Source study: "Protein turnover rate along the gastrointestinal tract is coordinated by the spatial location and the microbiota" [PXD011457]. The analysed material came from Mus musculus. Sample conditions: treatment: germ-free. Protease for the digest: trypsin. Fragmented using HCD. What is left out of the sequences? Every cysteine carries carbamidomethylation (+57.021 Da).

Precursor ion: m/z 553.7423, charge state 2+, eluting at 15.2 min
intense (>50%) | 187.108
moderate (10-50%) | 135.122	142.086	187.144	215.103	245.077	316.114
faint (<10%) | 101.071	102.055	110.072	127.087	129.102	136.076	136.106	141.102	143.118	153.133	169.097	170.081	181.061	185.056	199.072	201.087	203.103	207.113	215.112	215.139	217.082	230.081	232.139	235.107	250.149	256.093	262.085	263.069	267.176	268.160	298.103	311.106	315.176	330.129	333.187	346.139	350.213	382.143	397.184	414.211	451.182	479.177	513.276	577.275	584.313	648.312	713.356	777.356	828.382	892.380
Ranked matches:
#1 DVDEAYM(ox)NK(+6) - 99%
Matched intensity: 78% | Cleavages seen: 7 of 8 | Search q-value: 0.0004 | Organism: Mus musculus | Neutral mass: 1105.470 Da
Annotated peaks:
187.108: a2+
215.103: b2+
245.077: int DE
316.114: int DEA
135.122: y1-H2O+
267.176: y2+
828.382: y7-CH4SO+
136.076: Y immonium
414.211: y3+
577.275: y4+
648.312: y5+
330.129: b3+
217.082: int DE-CO
892.380: y7+
350.213: y3-CH4SO+
584.313: y5-CH4SO+
513.276: y4-CH4SO+
153.133: y1+
136.106: y1-NH3+
713.356: y6-CH4SO+
479.177: int DEAY
250.149: y2-NH3+
777.356: y6+
262.085: int M(ox)N
207.113: int AY-CO
235.107: int AY
311.106: int YM(ox)
397.184: y3-NH3+
102.055: E immonium
382.143: int AYM(ox)
201.087: int EA
298.103: int DEA-H2O